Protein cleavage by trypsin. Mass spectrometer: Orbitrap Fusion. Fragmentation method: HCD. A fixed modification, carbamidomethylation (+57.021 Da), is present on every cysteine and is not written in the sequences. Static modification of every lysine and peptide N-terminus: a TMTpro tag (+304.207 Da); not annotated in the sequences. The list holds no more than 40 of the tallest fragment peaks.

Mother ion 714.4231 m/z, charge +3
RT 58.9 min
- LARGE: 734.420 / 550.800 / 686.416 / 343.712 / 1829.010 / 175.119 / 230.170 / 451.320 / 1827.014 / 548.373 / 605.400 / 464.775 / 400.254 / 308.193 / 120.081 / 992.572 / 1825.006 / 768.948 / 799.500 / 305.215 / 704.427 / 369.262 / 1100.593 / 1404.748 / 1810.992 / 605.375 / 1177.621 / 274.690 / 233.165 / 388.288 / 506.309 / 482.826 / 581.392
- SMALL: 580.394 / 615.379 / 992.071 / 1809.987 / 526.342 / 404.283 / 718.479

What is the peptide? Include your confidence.
  KVQSLQDEVAFLR (very strong, 99%)

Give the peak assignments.
175.119 y1, 506.309 y4, 605.375 y5, 734.420 y6, 1177.621 y10, 1404.748 y12, 369.262 b1++, 482.826 b3++, 526.342 b4++, 704.427 b7++, 768.948 b8++, 120.081 imm F, 305.215 intact tag

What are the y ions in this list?
y1, y4, y5, y6, y10 and y12.

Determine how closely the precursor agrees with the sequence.
The calculated m/z is 714.4240, so the error is -1.2 ppm.

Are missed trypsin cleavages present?
Yes, 1; the enzyme did not cut after K1.